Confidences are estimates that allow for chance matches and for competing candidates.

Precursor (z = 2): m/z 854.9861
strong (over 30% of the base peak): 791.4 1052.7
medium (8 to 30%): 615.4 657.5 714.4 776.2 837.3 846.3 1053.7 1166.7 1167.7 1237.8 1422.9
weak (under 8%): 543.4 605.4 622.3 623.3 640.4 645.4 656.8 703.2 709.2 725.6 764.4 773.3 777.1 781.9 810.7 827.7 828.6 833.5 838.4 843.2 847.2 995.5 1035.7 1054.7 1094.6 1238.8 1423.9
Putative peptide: ASKGQANPQLVNQLLK
Posterior probability: 0.99
Mods: none
Precursor error: -3.2 ppm
Matched intensity: 54%
Bond coverage: 8 of 15
Organism: Staphylococcus aureus
Order not fixed by the main ion series: A1-S2, G4-Q5, P8-Q9, N12-K16
Assignments: y9 (1052.7), y9 M+1 (1053.7), y14^2 (776.2), y10 (1166.7), parent-H2O^2 (846.3), y5 (615.4), b7 (657.5), y11 (1237.8), y13 (1422.9), y10 M+1 (1167.7), y6 (714.4), y11 M+1 (1238.8), y13 M+1 (1423.9), b7-NH3 (640.4), b11 (1094.6), b10 (995.5), y7 (827.7), b6 (543.4), y9-NH3 (1035.7)

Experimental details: Species: Staphylococcus aureus subsp. aureus str. Newman. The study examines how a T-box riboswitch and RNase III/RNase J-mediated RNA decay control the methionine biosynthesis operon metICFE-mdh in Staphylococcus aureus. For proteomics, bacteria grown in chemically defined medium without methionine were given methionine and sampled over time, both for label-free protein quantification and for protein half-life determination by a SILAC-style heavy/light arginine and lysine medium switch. The sample: strain: Newman; material: cells; medium: chemically defined medium without methionine; treatment: methionine addition after methionine deprivation; dose: 10 mM methionine; time: 60 min after methionine addition; method: Orbitrap Elite, label-free. The digesting enzyme was trypsin. The fragmentation method was CID. Expect fragment mass errors of up to 0.5 m/z.